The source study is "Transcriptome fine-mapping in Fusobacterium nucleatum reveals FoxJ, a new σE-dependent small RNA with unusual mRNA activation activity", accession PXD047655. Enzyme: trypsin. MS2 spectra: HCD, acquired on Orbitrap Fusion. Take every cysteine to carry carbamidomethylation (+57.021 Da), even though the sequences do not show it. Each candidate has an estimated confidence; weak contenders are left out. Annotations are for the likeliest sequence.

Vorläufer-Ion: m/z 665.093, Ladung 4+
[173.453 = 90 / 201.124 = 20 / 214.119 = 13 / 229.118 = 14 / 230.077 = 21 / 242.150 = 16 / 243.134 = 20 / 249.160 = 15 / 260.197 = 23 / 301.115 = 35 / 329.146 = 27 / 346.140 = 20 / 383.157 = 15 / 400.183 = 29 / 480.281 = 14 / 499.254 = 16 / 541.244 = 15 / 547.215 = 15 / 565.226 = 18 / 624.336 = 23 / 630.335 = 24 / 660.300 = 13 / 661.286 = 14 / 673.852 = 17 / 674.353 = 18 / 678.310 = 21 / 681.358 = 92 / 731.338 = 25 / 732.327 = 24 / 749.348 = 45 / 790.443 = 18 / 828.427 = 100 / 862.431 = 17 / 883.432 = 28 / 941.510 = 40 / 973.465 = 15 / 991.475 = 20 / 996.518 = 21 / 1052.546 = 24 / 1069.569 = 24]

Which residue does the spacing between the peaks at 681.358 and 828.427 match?
The peaks are 147.069 apart, matching phenylalanine (F) with residue mass 147.068.

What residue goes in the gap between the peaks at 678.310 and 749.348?
Between the peaks lies a gap of 71.038, matching alanine (A), for which the residue mass is 71.037.

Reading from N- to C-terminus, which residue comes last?
Lysine, K.

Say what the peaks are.
y2 +LK: 260.197
y4 +GY: 480.281
y6 +GS: 624.336
y7 +G: 681.358
y8 +F: 828.427
y9 +I: 941.510
y10 +Q: 1069.569
b5: 565.226
b6 +I: 678.310
b7 +A: 749.348
b8 +L: 862.431
b9 +E: 991.475
y10-NH3: 1052.546
b3-NH3: 346.140
b5-H2O: 547.215
b6-H2O: 660.300
b6-NH3: 661.286
b7-H2O: 731.338
b7-NH3: 732.327
b9-H2O: 973.465
int. DI-CO: 201.124
int. VN: 214.119
int. DI: 229.118
int. ND: 230.077
int. QI: 242.150
int. LE: 243.134
int. NDA: 301.115
int. VND: 329.146
int. VNDA: 400.183

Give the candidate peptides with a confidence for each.
QYASDIALEVVNDAVQIFGGSGYLK
Match probability: 99%

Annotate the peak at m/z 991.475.
m/z 991.475 is assigned as b9, that is, the first 9 residues (QYASDIALE), charge 1+.

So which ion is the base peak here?
Peak m/z 828.427 -> y8: the last 8 residues (FGGSGYLK), charge 1+.

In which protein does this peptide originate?
Rubredoxin (bcd, D5RDA0), residues 321 to 345.

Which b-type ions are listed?
b5, b6, b7, b8 and b9.